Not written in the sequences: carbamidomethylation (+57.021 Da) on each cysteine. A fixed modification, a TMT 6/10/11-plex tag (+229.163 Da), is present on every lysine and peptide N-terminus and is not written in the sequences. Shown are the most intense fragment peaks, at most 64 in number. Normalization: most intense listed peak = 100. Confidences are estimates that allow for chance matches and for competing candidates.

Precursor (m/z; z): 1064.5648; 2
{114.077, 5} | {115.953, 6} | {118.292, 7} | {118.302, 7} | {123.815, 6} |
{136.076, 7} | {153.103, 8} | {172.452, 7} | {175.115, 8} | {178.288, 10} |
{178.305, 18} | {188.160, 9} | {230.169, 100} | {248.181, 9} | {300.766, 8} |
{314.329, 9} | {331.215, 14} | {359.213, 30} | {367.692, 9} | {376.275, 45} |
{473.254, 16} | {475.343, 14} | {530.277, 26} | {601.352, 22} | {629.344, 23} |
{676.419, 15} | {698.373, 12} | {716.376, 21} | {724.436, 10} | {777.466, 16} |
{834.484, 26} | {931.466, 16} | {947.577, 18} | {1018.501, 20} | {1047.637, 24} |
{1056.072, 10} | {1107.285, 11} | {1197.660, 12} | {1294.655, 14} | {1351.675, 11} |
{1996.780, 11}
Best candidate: ENGVSTNSYLGTSNVK (0.99)
Mods: only the fixed ones | Molecular formula: C85[13C]8H152N22[15N]2O32 | Calculated mass: 2127.1214 Da | Error: -3.0 ppm | Matched intensity: 71% | Cleavages seen: 13 of 15 | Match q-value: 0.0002 | Protein match: Replication factor C subunit 1 (Rfc1, P35601) | Residues: 126-141 | Neutral mass: 2127.115 Da | Order not fixed by the main ion series: T6-N7, S13-N14
Identified fragments:
Imm-Y	136.076
cleaved tag	230.169
a(1)	331.215
b(1)	359.213
y(1)	376.275
b(2)	473.254
y(2)	475.343
b(3)	530.277
a(4)	601.352
b(4)	629.344
y(4)	676.419
b(5)-H2O	698.373
b(5)	716.376
y(5)	777.466
y(6)	834.484
b(7)	931.466
y(7)	947.577
b(8)	1018.501
y(9)	1197.660
b(10)	1294.655
b(11)	1351.675

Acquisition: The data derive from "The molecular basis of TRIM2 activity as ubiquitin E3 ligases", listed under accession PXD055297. The study covers Homo sapiens and Mus musculus. Conditions of this sample: method: TMT isobaric labelling, high pH reversed-phase fractionation, nanoLC-MS/MS DDA; fraction: fraction 10. Proteolysis: trypsin. The fragments were produced by HCD.